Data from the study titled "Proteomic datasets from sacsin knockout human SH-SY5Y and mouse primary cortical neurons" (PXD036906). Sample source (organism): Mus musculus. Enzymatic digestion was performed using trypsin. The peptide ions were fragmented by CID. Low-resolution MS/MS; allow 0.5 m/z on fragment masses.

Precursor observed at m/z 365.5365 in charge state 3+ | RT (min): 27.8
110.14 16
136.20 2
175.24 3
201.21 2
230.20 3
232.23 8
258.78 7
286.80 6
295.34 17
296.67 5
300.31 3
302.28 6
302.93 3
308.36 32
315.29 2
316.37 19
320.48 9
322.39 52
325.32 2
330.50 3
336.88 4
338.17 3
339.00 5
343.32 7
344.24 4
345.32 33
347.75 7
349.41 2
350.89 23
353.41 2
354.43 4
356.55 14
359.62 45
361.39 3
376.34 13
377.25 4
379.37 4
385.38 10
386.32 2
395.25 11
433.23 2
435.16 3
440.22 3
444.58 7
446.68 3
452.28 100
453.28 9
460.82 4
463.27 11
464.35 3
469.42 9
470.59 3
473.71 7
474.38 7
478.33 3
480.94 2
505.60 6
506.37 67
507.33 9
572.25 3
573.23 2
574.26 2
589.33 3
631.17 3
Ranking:
1. [+229.1629]-LYHGGYR - high
Elemental formula: C48[13C]4H76N13[15N]O12
Calculated monoisotopic mass: 1093.5872 Da
Matched intensity: 56%
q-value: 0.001
Measured neutral mass: 1093.588 Da
Peak assignments:
110.14 16 Imm-H
136.20 2 unassigned
175.24 3 y1
201.21 2 unassigned
230.20 3 unassigned
232.23 8 unassigned
258.78 7 unassigned
286.80 6 unassigned
295.34 17 y5^2
296.67 5 unassigned
300.31 3 unassigned
302.28 6 unassigned
302.93 3 unassigned
308.36 32 unassigned
315.29 2 a1
316.37 19 unassigned
320.48 9 unassigned
322.39 52 b3^2
325.32 2 unassigned
330.50 3 unassigned
336.88 4 unassigned
338.17 3 y2
339.00 5 unassigned
343.32 7 b1
344.24 4 unassigned
345.32 33 unassigned
347.75 7 unassigned
349.41 2 unassigned
350.89 23 b4^2
353.41 2 unassigned
354.43 4 unassigned
356.55 14 unassigned
359.62 45 precursor-H2O^3
361.39 3 unassigned
376.34 13 unassigned
377.25 4 unassigned
379.37 4 unassigned
385.38 10 unassigned
386.32 2 unassigned
395.25 11 y3
433.23 2 unassigned
435.16 3 unassigned
440.22 3 unassigned
444.58 7 unassigned
446.68 3 unassigned
452.28 100 y4
453.28 9 y4 iso1
460.82 4 unassigned
463.27 11 unassigned
464.35 3 unassigned
469.42 9 unassigned
470.59 3 unassigned
473.71 7 unassigned
474.38 7 unassigned
478.33 3 a2
480.94 2 unassigned
505.60 6 unassigned
506.37 67 b2
507.33 9 b2 iso1
572.25 3 unassigned
573.23 2 unassigned
574.26 2 unassigned
589.33 3 y5
631.17 3 unassigned